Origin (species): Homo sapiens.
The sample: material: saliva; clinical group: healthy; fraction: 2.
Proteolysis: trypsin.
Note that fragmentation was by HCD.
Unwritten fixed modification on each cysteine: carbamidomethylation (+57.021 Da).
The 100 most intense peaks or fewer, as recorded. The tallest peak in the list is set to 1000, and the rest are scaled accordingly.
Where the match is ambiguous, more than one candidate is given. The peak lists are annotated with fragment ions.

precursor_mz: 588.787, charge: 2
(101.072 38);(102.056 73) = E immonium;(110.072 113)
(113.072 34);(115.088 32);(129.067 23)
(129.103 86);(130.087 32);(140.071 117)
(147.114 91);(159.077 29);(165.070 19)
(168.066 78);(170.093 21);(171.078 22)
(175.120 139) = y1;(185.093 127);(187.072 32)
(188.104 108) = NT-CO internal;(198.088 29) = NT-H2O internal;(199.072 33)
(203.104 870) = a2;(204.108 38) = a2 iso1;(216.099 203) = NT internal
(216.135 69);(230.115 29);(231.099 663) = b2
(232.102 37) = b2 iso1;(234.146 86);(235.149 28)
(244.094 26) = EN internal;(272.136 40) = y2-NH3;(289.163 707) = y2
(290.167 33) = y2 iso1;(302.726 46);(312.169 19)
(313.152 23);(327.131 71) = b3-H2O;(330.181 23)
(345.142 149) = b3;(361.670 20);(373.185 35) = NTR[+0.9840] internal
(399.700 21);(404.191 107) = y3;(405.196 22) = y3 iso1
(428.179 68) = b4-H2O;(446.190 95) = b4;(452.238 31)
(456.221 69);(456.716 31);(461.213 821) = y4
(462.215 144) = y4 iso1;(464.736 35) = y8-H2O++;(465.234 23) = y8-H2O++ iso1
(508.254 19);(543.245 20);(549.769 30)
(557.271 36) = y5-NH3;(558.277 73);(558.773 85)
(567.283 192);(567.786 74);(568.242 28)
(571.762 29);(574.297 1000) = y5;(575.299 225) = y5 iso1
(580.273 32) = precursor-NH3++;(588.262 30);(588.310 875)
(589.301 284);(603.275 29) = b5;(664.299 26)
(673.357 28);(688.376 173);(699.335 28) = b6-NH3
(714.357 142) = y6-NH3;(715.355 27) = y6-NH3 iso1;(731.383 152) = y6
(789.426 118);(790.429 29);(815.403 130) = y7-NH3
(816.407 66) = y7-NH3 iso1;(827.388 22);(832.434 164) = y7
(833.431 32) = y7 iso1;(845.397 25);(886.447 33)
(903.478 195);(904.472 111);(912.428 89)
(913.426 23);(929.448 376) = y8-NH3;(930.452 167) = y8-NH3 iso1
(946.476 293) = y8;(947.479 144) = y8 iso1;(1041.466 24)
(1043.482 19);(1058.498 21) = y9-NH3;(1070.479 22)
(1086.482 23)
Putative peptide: TENTR[+0.9840]LGDNR (prob. 98%)
PTMs: citrullination on R5 | Molecular formula: C45H77N17O20 | Calculated mass: 1175.5531 Da | Explained intensity: 65% | Cleavages seen: 8 of 9 | Order not shown by the fragments: T1-E2